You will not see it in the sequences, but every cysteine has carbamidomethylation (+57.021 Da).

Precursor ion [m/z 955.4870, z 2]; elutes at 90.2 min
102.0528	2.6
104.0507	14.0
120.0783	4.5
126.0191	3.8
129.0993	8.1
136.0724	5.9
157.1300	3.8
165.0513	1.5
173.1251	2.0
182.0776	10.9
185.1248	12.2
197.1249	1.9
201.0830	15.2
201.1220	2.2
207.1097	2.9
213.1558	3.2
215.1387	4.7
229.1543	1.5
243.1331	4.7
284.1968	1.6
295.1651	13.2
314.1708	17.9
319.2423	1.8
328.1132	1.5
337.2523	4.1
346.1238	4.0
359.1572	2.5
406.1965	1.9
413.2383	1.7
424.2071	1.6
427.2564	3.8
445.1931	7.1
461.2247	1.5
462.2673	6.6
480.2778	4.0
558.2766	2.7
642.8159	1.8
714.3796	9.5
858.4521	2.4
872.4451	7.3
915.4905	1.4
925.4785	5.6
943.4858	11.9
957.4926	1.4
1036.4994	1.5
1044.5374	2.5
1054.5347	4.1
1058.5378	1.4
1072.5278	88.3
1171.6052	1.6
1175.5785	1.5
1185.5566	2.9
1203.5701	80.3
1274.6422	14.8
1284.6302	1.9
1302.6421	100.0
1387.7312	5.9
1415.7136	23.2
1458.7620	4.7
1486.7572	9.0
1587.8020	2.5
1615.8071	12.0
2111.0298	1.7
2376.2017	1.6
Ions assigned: 104.05 [imm(M)] | 182.08 [y1] | 215.14 [internal-EL-CO] | 243.13 [internal-EL] | 284.20 [internal-VLA] | 295.17 [y2] | 314.17 [internal-LAE] | 328.11 [b3-H2O] | 346.12 [b3] | 359.16 [internal-GTAE] | 406.20 [y3-H2O] | 413.24 [internal-VLAE] | 424.21 [y3] | 427.26 [internal-LAEL] | 445.19 [b4] | 558.28 [b5] | 642.82 [b12-H2O(2+)] | 714.38 [b6] | 872.45 [b8] | 915.49 [a9] | 925.48 [b9-H2O] | 943.49 [b9] | 1044.54 [a10] | 1072.53 [b10] | 1175.58 [a11] | 1185.56 [b11-H2O] | 1203.57 [b11] | 1274.64 [a12] | 1284.63 [b12-H2O] | 1302.64 [b12] | 1387.73 [a13] | 1415.71 [b13] | 1458.76 [a14] | 1486.76 [b14] | 1587.80 [a15] | 1615.81 [b15]
Top candidate: (+42.01)-SSEVIRGTAEMVLAELY
Match confidence: 99%
Modifications: acetylation on the N-terminus
Calculated monoisotopic mass: 1908.9503 Da
Precursor error: +4.8 ppm
Matched intensity: 82%
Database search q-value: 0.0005
Observed mass: 1908.959 Da
Residues the ladder does not order: S1-E3, G7-T8

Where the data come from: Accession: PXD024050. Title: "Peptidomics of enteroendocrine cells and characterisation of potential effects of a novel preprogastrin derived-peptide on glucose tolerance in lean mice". In terms of species, the sample is from Mus musculus. Protease: none. The measurements were made on Q Exactive.